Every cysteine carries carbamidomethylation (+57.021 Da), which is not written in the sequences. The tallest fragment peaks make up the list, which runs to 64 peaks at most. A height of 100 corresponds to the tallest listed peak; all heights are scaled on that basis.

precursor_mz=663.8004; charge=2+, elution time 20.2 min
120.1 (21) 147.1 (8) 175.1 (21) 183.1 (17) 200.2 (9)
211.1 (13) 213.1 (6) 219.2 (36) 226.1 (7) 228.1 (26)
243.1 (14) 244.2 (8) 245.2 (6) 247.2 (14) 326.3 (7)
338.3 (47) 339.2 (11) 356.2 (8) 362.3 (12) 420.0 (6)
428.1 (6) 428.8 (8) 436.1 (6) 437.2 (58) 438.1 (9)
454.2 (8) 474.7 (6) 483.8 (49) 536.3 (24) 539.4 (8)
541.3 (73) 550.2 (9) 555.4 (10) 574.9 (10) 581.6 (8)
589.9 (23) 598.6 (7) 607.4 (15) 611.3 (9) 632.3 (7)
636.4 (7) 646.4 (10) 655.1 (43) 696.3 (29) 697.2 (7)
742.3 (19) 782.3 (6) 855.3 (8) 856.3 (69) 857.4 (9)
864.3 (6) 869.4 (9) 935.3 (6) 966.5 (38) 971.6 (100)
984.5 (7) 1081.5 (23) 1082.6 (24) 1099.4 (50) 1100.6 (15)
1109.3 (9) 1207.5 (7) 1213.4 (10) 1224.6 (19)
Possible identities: {"LNQDCCVVYR": 0.99}
Modified residues: only the fixed ones
Formula: C54H87N17O18S2
Theoretical neutral mass: 1325.5856 Da
Precursor mass error: +0.5 ppm
Share of listed intensity explained: 58%
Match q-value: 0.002
Protein: Serine/threonine-protein kinase A-Raf (ARAF, P10398)
Residues: 54-63
Taxon: Homo sapiens
Measured neutral mass: 1325.586 Da
Residues the ladder does not order: none
Ions assigned: 175.1 [y1], 338.3 [y2], 437.2 [y3], 536.3 [y4], 696.3 [y5], 856.3 [y6], 428.8 [y6++], 971.6 [y7], 1099.4 [y8], 550.2 [y8++], 1213.4 [y9], 607.4 [y9++], 228.1 [b2], 356.2 [b3], 1081.5 [y8-H2O], 541.3 [y8-H2O++], 211.1 [b2-NH3], 454.2 [b4-NH3], 200.2 [a2], 655.1 [p-H2O++], 438.1 [y3 isotope], 697.2 [y5 isotope], 857.4 [y6 isotope], 1100.6 [y8 isotope]

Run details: Organisms in this study: Homo sapiens and Human coronavirus OC43. Experimental condition: strain: HEK293; material: cells. Protein cleavage by trypsin. Instrument: Orbitrap Fusion Lumos; fragmentation: HCD. MS2 resolution: low (0.5 m/z tolerance).